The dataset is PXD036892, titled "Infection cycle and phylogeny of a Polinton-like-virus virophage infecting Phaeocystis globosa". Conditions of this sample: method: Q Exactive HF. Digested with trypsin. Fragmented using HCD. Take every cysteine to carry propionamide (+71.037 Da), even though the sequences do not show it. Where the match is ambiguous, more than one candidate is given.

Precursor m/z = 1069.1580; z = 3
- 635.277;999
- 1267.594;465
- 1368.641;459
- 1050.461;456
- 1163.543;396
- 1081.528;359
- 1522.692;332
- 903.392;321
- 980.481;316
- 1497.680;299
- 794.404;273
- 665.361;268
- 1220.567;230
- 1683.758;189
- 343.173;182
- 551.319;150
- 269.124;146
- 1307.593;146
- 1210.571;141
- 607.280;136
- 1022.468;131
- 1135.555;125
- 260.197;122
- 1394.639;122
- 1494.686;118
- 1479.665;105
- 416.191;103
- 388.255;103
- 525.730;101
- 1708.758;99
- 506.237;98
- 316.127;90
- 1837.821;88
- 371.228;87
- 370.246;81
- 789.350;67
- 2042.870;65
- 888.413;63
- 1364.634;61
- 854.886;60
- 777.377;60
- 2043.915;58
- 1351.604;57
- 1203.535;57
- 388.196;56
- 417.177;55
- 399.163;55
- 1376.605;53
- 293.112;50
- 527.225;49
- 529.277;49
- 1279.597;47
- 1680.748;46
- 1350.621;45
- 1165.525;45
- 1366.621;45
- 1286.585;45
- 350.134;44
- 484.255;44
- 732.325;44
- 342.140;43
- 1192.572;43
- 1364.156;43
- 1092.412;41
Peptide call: RADYEPGNFLGSSQWETGETWENYQLK, probability 99%
PTMs: none
Formula: C143H201N37O48
Neutral mass: 3204.452 Da
Order taken from the database: R1-D3, L26-K27
Peak identities: 260.197 y(2); 269.124 internal PGN; 293.112 internal YE; 316.127 internal WE; 343.173 b(3); 350.134 internal ADY; 370.246 y(3)-H2O; 371.228 y(3)-NH3; 388.255 y(3); 399.163 internal WET-H2O; 416.191 internal PGNF; 417.177 internal WET; 506.237 b(4); 525.730 b(9)²⁺; 529.277 internal PGNFL; 551.319 y(4); 607.280 a(5); 635.277 b(5); 665.361 y(5); 732.325 b(6); 777.377 y(6)-NH3; 789.350 b(7); 794.404 y(6); 854.886 b(15)²⁺; 903.392 b(8); 980.481 y(7); 1022.468 a(9); 1050.461 b(9); 1081.528 y(8); 1135.555 a(10); 1163.543 b(10); 1192.572 y(9)-H2O; 1203.535 b(11)-NH3; 1210.571 y(9); 1220.567 b(11); 1267.594 y(10); 1279.597 a(12); 1307.593 b(12); 1350.621 y(23)²⁺; 1351.604 y(11)-NH3; 1368.641 y(11); 1376.605 b(13)-H2O; 1394.639 b(13); 1479.665 y(12)-H2O; 1494.686 a(14); 1497.680 y(12); 1522.692 b(14); 1683.758 y(13); 1708.758 b(15); 1837.821 b(16)